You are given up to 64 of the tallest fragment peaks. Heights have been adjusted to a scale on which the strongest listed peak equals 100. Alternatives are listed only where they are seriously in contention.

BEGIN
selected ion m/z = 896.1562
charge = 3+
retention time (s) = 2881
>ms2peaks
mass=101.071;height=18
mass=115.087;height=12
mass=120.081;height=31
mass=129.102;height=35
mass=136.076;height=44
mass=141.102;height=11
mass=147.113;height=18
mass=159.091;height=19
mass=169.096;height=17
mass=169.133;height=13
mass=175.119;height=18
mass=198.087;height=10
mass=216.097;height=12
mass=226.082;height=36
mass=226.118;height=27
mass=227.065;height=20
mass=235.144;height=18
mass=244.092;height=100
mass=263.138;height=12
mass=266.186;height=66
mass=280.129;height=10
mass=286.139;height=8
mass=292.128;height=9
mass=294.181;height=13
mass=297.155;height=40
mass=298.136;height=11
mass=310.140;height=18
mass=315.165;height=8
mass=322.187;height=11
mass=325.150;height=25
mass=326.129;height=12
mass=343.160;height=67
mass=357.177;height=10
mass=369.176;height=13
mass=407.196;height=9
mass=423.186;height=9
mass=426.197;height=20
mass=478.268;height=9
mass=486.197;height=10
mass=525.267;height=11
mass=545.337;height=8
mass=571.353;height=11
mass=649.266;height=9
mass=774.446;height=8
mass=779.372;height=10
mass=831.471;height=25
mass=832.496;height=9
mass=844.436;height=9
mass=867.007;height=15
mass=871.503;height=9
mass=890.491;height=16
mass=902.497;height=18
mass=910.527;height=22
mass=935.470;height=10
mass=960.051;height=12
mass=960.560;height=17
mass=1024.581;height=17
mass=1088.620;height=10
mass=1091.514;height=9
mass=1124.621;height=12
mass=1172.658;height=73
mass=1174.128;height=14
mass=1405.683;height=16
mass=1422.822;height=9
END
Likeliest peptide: QDVPEQAVSPGRPLEVLNSVVLSPR (confidence 0.90)
Modifications: none; Molecular formula: C117H196N34O38; Error: +0.7 ppm; Intensity explained: 45%; Cleavages seen: 9 of 24; Source protein: Uncharacterized protein (PCOR1329_LOCUS36482, A0ABN9T816); Precursor neutral mass: 2685.447 Da
Identified fragments: 101.07 = a1+; 175.12 = y1+; 216.10 = a2+; 226.08 = b2-H2O+; 227.07 = b2-NH3+; 244.09 = b2+; 315.17 = a3+; 325.15 = b3-H2O+; 326.13 = b3-NH3+; 343.16 = b3+; 423.19 = b4-NH3+; 426.20 = int PEQA; 525.27 = int PEQAV; 571.35 = y5+; 867.01 = y16++; 871.50 = y8+; 890.49 = parent-NH3+++; 910.53 = y17++; 960.05 = y18++; 960.56 = y18++ isotope; 1091.51 = b11-NH3+; 1172.66 = y22++; 1422.82 = y13+

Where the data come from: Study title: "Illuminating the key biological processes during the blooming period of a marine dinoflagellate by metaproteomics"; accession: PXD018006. The origin of the sample is Prorocentrum donghaiense. Sample details: material: cells (field phytoplankton); setting: coastal sea, dinoflagellate bloom area; extract: tryptic peptides, high-pH reversed-phase fraction. Protease: trypsin. Fragmentation was carried out by HCD, with Q Exactive HF as the instrument.